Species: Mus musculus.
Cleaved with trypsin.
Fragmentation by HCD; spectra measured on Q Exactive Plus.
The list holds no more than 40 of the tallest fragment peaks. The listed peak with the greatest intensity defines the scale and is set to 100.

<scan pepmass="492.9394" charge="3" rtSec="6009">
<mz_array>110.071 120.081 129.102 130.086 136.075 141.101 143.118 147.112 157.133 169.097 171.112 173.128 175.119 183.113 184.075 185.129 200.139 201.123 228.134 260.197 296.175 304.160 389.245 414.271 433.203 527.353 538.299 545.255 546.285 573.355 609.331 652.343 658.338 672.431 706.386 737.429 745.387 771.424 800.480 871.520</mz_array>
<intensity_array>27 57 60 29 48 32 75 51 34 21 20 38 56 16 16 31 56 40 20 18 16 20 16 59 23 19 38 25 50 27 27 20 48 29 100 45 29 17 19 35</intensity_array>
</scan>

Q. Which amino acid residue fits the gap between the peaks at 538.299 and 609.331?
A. For a gap of 71.032, the match is alanine (A), with residue mass 71.037.

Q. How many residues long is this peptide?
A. It has 13 residues.

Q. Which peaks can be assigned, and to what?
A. 706.386 y(6), 175.119 y(1), 658.338 b(6), 136.075 imm Y, 538.299 y(4), 609.331 y(5), 545.255 b(5), 771.424 b(7)

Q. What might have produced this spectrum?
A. KTGEEILPAYLSR
Conf.: 99%
Could also be: none found

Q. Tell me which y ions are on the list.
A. y1, y4, y5 and y6.